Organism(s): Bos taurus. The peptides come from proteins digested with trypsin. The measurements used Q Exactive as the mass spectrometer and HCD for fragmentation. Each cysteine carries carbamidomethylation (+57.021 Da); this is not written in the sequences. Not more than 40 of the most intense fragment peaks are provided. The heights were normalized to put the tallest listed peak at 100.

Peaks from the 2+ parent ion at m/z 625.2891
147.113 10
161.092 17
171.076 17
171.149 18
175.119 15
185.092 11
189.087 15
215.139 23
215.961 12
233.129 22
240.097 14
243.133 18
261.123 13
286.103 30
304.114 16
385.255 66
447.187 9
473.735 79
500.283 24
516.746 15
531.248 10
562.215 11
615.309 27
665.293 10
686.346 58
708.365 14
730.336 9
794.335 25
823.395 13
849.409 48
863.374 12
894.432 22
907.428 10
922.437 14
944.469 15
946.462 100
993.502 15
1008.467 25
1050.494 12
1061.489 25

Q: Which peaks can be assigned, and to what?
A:
- 175.119: y1
- 385.255: y3
- 500.283: y4
- 615.309: y5
- 686.346: y6
- 849.409: y7
- 946.462: y8
- 473.735: y8++
- 1061.489: y9
- 531.248: y9++
- 189.087: b2
- 304.114: b3
- 171.076: b2-H2O
- 286.103: b3-H2O
- 161.092: a2
- 233.129: internal PY-CO
- 261.123: internal PY
- 447.187: internal DPYA
- 562.215: internal PYADD

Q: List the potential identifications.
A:
1. TSDPYADDPIR (99%)